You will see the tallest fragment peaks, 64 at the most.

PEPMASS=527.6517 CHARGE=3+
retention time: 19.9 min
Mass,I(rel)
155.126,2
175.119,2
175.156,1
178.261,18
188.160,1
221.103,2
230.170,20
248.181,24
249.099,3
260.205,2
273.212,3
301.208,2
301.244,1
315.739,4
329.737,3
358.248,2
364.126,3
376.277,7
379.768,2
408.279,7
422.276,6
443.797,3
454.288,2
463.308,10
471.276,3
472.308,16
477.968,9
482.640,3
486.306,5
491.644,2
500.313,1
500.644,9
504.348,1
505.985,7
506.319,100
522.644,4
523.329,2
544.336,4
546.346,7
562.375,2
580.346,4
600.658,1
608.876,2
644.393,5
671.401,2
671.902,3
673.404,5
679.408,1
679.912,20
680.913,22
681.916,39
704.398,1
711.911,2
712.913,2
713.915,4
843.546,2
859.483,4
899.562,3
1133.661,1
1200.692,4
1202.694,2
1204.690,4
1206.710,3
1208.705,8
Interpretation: [TMT6plex]-AK[TMT6plex]GQQM[Oxidation]SK[TMT6plex]
Assignment confidence: 0.90
Other contenders: none in contention
Chemical formula: C59[13C]12H124N15[15N]3O19S | Share of listed intensity explained: 38% | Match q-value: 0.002 | From protein: EBNA1 binding protein 2 (Ebna1bp2, G3HFH8) | Residues: 228-235 | Protein's organism: Cricetulus griseus | Stretches of unproven order: none
Ions assigned:
precursor-CH4SO+++: 506.319
tag ion: 230.170
y2: 463.308
y3-CH4SO: 546.346
y1: 376.277
b4++: 422.276
b5++: 486.306
y6-CH4SO: 859.483
a1: 273.212
b2++: 329.737
b1: 301.208
b4: 843.546
b3++: 358.248

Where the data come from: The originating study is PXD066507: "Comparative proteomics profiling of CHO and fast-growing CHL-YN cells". Source organism: Cricetulus griseus. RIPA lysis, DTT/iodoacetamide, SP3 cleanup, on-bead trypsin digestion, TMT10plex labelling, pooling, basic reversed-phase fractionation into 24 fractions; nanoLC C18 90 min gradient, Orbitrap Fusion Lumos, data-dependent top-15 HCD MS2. Sample conditions: tmt channels: CHO-K1-IgG cells, CHL-YN-IgG cells, lung tissue (triplicates); fraction: 24. Protease for the digest: trypsin. Fragmentation was carried out by HCD, with Orbitrap Fusion Lumos as the instrument.